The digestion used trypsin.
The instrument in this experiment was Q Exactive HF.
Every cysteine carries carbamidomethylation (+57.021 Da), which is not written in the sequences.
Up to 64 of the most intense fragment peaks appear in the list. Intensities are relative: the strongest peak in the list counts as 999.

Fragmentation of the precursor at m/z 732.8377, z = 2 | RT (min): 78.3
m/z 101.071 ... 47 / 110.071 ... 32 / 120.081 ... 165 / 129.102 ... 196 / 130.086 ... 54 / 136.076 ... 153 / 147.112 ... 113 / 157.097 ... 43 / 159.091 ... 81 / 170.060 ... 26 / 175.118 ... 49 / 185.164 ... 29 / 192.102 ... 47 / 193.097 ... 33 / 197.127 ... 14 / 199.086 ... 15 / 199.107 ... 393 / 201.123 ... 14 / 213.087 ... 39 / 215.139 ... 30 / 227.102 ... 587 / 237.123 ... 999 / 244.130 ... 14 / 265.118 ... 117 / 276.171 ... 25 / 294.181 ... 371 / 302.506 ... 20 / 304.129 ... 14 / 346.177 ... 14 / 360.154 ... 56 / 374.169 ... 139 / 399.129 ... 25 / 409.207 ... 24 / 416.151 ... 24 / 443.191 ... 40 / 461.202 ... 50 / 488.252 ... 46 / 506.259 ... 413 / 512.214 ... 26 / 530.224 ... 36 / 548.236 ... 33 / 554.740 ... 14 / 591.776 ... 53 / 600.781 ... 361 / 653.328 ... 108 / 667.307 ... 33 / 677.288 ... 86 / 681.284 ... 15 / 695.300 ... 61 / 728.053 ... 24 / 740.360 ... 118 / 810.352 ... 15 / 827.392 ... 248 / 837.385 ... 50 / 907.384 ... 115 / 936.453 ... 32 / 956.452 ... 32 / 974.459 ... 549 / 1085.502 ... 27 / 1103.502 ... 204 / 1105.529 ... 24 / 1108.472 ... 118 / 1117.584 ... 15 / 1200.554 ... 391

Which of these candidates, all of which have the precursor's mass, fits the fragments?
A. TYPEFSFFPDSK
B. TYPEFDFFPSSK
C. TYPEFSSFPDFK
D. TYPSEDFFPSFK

Option C, TYPEFSSFPDFK.

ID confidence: confident, 99%
Fragment ions:
147.112,y1+
294.181,y2+
409.207,y3+
506.259,y4+
653.328,y5+
740.360,y6+
827.392,y7+
974.459,y8+
1103.502,y9+
1200.554,y10+
600.781,y10++
265.118,b2+
129.102,y1-H2O+
130.086,y1-NH3+
276.171,y2-H2O+
488.252,y4-H2O+
956.452,y8-H2O+
591.776,y10-H2O++
237.123,a2+
199.107,int PE-CO
213.087,int PD
227.102,int PE
360.154,int FPD
374.169,int PEF
461.202,int PEFS
548.236,int PEFSS
695.300,int PEFSSF
120.081,immonium F
136.076,immonium Y